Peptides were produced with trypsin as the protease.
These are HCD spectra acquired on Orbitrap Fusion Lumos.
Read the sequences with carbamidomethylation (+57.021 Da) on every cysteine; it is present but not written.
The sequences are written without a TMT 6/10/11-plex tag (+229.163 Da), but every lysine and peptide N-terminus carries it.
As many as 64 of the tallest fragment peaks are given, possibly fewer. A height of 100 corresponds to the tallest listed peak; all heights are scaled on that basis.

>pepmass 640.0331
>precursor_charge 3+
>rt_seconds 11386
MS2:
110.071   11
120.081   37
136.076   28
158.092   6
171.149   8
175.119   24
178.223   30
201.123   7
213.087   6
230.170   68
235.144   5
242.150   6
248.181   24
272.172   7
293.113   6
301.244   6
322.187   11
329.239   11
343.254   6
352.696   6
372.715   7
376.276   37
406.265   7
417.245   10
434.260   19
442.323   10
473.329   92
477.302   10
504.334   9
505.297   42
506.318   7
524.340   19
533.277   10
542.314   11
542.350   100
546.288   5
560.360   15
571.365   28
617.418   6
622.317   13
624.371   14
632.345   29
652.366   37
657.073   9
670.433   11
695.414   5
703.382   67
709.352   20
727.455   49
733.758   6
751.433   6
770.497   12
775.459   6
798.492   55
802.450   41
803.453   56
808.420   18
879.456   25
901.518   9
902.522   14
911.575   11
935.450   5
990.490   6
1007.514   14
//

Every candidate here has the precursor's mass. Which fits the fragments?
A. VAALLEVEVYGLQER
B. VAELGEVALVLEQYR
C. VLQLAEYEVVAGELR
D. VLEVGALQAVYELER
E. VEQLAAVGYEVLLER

Best fit: D
Looking at matched b and y ions, we get 2 for A, 2 for B, 4 for C, 14 for D and 3 for E.

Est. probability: 99%
Identified fragments: 230.170 = tag ion | 798.492 = b6 | 727.455 = b5 | 571.365 = b3 | 136.076 = imm(Y) | 879.456 = y7 | 175.119 = y1 | 709.352 = y5 | 808.420 = y6 | 1007.514 = y8 | 770.497 = a6 | 329.239 = b1 | 670.433 = b4 | 911.575 = b7 | 417.245 = y3 | 442.323 = b2 | 990.490 = y8-NH3 | 301.244 = a1 | 242.150 = int GAL | 158.092 = y1-NH3 | 546.288 = y4